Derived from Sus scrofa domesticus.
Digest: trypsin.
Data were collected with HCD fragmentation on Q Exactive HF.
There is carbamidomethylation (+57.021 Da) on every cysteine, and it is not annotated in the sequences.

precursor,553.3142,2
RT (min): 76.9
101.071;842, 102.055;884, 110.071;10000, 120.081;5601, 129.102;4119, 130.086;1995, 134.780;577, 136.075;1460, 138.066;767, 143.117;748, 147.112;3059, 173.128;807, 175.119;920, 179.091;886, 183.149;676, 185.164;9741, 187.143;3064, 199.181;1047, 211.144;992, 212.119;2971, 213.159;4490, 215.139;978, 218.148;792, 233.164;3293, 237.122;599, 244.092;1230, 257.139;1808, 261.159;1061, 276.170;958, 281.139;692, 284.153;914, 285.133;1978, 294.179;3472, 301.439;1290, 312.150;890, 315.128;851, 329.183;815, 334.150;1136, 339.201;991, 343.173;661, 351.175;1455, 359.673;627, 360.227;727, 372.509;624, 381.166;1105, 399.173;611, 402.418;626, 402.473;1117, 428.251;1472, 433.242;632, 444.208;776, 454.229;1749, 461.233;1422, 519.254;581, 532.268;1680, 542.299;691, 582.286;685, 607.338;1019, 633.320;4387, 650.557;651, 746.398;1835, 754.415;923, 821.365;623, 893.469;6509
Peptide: VIFITANEAK (prob. 99%)
Formula: C51H84N12O15 | Monoisotopic mass: 1104.6179 Da | Cleavages seen: 7 of 9 | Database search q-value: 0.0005 | Measured neutral mass: 1104.614 Da
Peak labels: immonium E (102.06) | immonium F (120.08) | y1-H2O (129.10) | y1-NH3 (130.09) | y1 (147.11) | a2 (185.16) | b2 (213.16) | y2 (218.15) | internal ANE (315.13) | y3-H2O (329.18) | b3 (360.23) | internal FITA (433.24) | y4-NH3 (444.21) | y4 (461.23) | y5 (532.27) | y6 (633.32) | y7 (746.40) | y8 (893.47)